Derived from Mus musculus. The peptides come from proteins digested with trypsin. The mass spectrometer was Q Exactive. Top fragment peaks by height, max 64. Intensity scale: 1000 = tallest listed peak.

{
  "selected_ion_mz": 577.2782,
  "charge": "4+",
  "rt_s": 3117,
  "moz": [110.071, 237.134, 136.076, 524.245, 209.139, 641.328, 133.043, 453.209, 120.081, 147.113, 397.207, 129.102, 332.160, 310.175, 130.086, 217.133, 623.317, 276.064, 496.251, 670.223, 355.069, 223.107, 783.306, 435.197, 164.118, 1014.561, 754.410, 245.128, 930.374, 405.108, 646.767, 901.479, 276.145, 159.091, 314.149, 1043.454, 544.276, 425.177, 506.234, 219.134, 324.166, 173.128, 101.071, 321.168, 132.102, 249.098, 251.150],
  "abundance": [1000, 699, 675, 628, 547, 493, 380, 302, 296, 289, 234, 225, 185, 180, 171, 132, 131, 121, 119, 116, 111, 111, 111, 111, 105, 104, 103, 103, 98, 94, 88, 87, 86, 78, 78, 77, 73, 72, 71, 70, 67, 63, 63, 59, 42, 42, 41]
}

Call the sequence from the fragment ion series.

The uncharged mass of the precursor at m/z 577.2782 (4+) is 2305.084 Da.

Beginning at water plus a proton (19.018), read the y ions from the C-terminus:
y1 147.113: +128.095 = K
y2 310.175: +163.062 = Y
y3 397.207: +87.032 = S
y4 544.276: +147.069 = F
y5 641.328: +97.052 = P
y6 754.410: +113.082 = L/I
y7 901.479: +147.069 = F
y8 1014.561: +113.082 = L/I
Interval from the last y ion to the full peptide (MH+): 1291.53 = an unresolved gap

Start at 1.007 (a proton) and follow the b series from the N-terminus:
b2 237.134: +236.127 = a gap that could be H + V
b3 324.166: +87.032 = S
b4 453.209: +129.043 = E
b5 524.245: +71.036 = A
b6 623.317: +99.072 = V

The complement of y 1014.561 lies 669.22 from b 623.317: an unresolved gap

That gives <236.127>SEAV<669.22>LFLPFSYK; these steps do not settle the rest. L is written for L/I.

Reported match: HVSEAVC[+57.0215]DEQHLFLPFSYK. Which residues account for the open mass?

- HV: calculated 236.127, observed 236.127
- C[+57.0215]DEQH: calculated 669.218, observed 669.22
Whole peptide: calculated 2305.084 Da, measured 2305.084.

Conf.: almost certain, 99%
Explained peaks: 101.071 = immonium Q, 110.071 = immonium H, 120.081 = immonium F, 129.102 = y1-H2O, 130.086 = y1-NH3, 133.043 = immonium C(cam), 136.076 = immonium Y, 147.113 = y1, 209.139 = a2, 217.133 = int. PF-CO, 237.134 = b2, 245.128 = int. PF, 251.150 = int. HL, 276.064 = int. C[+57.0215]D, 310.175 = y2, 314.149 = int. PFS-H2O, 321.168 = y5++, 324.166 = b3, 332.160 = int. PFS, 397.207 = y3, 405.108 = int. C[+57.0215]DE, 435.197 = b4-H2O, 453.209 = b4, 496.251 = a5, 506.234 = b5-H2O, 524.245 = b5, 544.276 = y4, 623.317 = b6, 641.328 = y5, 646.767 = b11++, 754.410 = y6, 901.479 = y7, 1014.561 = y8